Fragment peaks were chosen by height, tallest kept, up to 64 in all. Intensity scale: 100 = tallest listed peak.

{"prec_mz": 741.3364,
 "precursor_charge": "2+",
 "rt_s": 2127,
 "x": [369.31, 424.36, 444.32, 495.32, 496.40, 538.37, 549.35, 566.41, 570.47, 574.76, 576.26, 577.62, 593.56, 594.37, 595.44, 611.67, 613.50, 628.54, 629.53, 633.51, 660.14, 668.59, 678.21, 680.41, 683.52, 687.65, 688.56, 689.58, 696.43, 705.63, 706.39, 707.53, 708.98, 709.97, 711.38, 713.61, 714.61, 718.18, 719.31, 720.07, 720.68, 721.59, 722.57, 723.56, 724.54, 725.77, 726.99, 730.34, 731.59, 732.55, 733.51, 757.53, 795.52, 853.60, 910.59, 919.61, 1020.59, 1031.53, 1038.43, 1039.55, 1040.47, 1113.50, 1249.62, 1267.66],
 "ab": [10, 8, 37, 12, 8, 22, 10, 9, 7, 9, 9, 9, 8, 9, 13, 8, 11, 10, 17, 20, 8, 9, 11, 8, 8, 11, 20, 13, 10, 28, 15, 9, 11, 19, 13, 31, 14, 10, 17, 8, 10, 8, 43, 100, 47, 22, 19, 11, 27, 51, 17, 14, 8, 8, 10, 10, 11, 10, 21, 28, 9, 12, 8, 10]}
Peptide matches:
#1 DTSM(ox)EC(cam)LGQPLSK, 70%
#2 SGDFPPGDGGPEPPR, 5%
More than one peptide fits the precursor and some of the fragments.
Neutral mass: 1480.658 Da
Peaks accounted for under the best match: 444.32 is y4 | 629.53 is y6 | 1031.53 is y9 | 633.51 is y11^2+ | 853.60 is b7 | 1038.43 is b9 | 732.55 is p-18^2+

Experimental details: Source species: Mus musculus. Sample details: run type: fraction series; material: brain; extract: whole proteome, in-gel tryptic digest; fraction: 4. The enzyme used for digestion was trypsin. Peptides were fragmented with CID and the spectra were recorded on LTQ Orbitrap. Fragment m/z values are accurate only to about 0.5.